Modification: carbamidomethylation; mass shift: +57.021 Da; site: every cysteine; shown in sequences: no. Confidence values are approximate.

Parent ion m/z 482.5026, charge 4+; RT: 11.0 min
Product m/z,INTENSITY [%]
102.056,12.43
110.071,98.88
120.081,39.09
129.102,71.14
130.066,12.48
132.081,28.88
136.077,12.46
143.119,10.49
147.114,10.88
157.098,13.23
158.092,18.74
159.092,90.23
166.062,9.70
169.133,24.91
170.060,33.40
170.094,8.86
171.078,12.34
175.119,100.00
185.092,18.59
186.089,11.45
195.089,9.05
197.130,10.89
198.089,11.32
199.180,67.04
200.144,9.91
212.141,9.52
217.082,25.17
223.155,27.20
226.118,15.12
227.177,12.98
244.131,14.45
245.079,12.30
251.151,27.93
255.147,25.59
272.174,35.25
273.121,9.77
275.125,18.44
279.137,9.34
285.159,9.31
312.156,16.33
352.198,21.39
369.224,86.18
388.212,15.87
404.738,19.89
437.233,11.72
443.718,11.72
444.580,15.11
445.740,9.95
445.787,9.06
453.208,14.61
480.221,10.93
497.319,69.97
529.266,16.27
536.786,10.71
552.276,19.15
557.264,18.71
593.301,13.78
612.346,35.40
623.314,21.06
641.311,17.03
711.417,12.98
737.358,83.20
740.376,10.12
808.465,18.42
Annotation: 175.119 [y1]; 110.071 [imm(H)]; 159.092 [imm(W)]; 369.224 [y3]; 497.319 [y4]; 612.346 [y5]; 272.174 [y2]; 251.151 [int LH]; 223.155 [int LH-CO]; 255.147 [y2-NH3]; 217.082 [int TD]; 169.133 [int PV-CO]; 352.198 [y3-NH3]; 404.738 [y7++]; 158.092 [y1-NH3]; 185.092 [int SP]; 275.125 [int HH]; 808.465 [y7]; 312.156 [int PVD]; 244.131 [int DK]; 157.098 [int SP-CO]; 711.417 [y6]; 102.056 [imm(E)]; 245.079 [int DE]; 437.233 [b3]; 197.130 [int PV]
Best hit: WLHHITDESPVDKPPR 0.99
Modifications: none; Bonds covered: 8 of 15; Order not shown by the fragments: W1-H3, H4-S9

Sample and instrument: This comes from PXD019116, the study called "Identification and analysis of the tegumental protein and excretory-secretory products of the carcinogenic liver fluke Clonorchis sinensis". The study's record names Rattus norvegicus and Clonorchis sinensis. Proteins in urea lysis buffer were acetone precipitated, reduced, alkylated and trypsin digested, then desalted on Strata X SPE. NanoLC (EASY-nLC 1000, C18) coupled to an LTQ Orbitrap Elite, data-dependent top-20 HCD. Recorded for this sample: time: adult stage. The proteins had been digested by trypsin. Acquisition instrument: LTQ Orbitrap Elite.